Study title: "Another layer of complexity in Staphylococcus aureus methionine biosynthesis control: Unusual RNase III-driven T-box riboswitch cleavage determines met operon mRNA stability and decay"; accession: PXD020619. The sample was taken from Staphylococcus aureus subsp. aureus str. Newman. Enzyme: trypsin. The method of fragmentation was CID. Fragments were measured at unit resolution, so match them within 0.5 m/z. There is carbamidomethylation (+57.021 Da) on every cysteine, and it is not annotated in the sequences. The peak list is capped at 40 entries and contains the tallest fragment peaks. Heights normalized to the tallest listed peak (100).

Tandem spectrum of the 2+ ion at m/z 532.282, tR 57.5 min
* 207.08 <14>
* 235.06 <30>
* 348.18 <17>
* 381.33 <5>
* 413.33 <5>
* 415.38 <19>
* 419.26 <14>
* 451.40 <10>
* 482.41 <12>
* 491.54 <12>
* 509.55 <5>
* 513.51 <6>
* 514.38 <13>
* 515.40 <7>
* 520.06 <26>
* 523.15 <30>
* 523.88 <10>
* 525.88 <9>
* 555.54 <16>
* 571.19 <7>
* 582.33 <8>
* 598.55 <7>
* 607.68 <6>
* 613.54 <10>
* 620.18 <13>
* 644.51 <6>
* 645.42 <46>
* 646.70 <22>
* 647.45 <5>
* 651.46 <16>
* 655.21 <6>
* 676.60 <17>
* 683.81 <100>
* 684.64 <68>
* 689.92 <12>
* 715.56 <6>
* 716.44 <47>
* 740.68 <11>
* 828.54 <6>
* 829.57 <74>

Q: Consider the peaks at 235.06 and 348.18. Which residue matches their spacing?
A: Spacing 113.12 -> leucine or isoleucine (L/I), residue mass 113.08.

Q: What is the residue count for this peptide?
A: A total of 9 residues.

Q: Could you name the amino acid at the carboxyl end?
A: Lysine, written K.

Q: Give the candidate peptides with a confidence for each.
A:
1) YALAYTPEK[Label:13C(6)15N(2)]	high

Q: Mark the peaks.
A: 829.57 y7, 716.44 y6, 645.42 y5, 523.15 prec-H2O 2+, 235.06 b2, 415.38 y7 2+, 348.18 b3, 207.08 a2, 419.26 b4, 482.41 y4, 582.33 b5, 381.33 y3

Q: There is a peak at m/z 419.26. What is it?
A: The signal at m/z 419.26 is annotated b4: the first 4 residues (YALA), charge 1+.

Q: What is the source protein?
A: Coenzyme A disulfide reductase (cdr, A6QFI1), residues 58 to 66.

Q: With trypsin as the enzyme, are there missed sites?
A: Missed sites: 0.